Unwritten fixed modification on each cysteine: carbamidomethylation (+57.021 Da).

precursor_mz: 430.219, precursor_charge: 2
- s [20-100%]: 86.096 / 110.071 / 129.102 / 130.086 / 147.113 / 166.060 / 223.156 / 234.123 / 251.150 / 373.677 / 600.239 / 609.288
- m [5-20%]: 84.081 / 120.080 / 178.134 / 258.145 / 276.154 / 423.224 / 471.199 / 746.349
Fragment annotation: imm. K-NH3 = 84.08; imm. L/I = 86.10; imm. H = 110.07; imm. F = 120.08; y1-H2O = 129.10; y1-NH3 = 130.09; y1 = 147.11; a2 = 223.16; b2 = 251.15; y2-H2O = 258.15; y2 = 276.15; y6(2+) = 373.68; y3 = 423.22; int HGEF = 471.20; y5 = 609.29; y6 = 746.35
Best candidate: LHGEFEK, almost certain, 99%
PTMs: none | Elemental formula: C39H58N10O12 | Share of listed intensity explained: 85% | Backbone bonds with an ion: 5 of 6 | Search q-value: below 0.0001 | From protein: Alkyl hydroperoxide reductase/ Thiol specific antioxidant/ Mal allergen, putative (TGME49_217890, A0A125YNG8) | Residues: 61-67 | Protein's organism: Toxoplasma gondii | Precursor neutral mass: 858.423 Da | Residues the ladder does not order: G3-E4

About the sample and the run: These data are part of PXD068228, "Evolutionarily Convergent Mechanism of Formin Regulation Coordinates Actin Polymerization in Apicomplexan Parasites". The sample under study is from Toxoplasma gondii ME49. Sample details: strain: ME49; extract: in-gel tryptic digest. Peptides were produced with trypsin as the protease. The instrument used was Orbitrap Eclipse.